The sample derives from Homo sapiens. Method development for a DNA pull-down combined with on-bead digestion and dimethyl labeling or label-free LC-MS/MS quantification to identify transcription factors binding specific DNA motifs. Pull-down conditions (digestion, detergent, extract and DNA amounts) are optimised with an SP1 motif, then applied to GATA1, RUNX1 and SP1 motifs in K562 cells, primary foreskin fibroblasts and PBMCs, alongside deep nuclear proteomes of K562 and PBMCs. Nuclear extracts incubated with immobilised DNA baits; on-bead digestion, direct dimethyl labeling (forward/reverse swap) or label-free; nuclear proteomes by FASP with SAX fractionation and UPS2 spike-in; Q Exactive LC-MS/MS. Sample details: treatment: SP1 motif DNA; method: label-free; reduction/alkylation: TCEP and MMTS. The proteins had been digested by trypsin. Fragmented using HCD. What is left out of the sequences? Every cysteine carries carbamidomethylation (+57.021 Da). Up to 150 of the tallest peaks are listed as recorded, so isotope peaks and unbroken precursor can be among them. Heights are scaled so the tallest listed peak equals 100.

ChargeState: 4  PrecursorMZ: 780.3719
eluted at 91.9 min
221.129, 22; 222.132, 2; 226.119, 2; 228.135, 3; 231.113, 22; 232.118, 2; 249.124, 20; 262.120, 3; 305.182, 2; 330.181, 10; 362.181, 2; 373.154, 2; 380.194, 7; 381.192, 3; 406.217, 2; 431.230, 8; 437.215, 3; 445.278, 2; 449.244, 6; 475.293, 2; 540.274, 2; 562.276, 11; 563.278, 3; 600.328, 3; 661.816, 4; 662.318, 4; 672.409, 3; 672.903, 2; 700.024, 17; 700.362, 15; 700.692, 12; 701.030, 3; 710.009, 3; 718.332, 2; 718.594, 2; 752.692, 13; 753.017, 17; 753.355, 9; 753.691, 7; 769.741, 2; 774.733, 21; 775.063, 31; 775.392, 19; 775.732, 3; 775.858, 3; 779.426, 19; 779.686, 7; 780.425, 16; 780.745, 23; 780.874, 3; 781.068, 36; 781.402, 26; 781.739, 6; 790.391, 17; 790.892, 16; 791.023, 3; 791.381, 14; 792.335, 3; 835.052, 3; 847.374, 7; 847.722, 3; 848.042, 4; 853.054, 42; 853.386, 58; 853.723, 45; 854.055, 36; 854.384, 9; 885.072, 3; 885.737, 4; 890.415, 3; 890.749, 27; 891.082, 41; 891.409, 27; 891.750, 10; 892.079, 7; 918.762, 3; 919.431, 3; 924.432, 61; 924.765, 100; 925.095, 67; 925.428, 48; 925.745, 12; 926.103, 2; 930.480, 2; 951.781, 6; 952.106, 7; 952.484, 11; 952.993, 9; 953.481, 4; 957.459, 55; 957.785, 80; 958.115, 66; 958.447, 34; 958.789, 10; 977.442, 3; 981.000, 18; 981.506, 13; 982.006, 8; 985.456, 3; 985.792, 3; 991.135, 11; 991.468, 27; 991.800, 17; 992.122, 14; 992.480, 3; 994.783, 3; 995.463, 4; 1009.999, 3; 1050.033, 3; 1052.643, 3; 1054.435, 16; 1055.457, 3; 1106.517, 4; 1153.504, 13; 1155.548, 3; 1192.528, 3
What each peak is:
mz,ion
562.276,y4
540.274,y8(2+)
661.816,y10(2+) +NE
790.391,y12(2+) +KE
752.692,y17(3+)
791.023,y18(3+) +D
890.749,y21(3+) +IGE
924.432,y22(3+) +T
957.459,y23(3+) +V
991.135,y24(3+) +T
249.124,b2 +FT
449.244,b4 +VT
853.054,b21(3+)
977.442,y15-NH3(2+)
231.113,b2-H2O
330.181,b3-H2O
431.230,b4-H2O
890.415,b15-NH3(2+)
221.129,a2
775.858,parent-H2O(4+)
222.132,a2 M+1
232.118,b2-H2O M+1
563.278,y4 M+1
662.318,y10(2+) M+1
790.892,y12(2+) M+1
853.386,b21(3+) M+1
853.723,b21(3+) M+2
854.055,b21(3+) M+3
891.082,y21(3+) M+1
891.409,y21(3+) M+2
891.750,y21(3+) M+3
924.765,y22(3+) M+1
925.095,y22(3+) M+2
925.428,y22(3+) M+3
957.785,y23(3+) M+1
958.115,y23(3+) M+2
958.447,y23(3+) M+3
991.468,y24(3+) M+1
991.800,y24(3+) M+2
Call: FTVTIGEDEREFDKENEVFRDWNSR - 90%
Mods: none; Chemical formula: C136H200N38O47; Theoretical neutral mass: 3117.4428 Da; Intensity explained: 64%; Backbone bonds with an ion: 10 of 24; Source protein: Zinc finger CCCH domain-containing protein 18 (ZC3H18, Q86VM9); Measured neutral mass: 3117.458 Da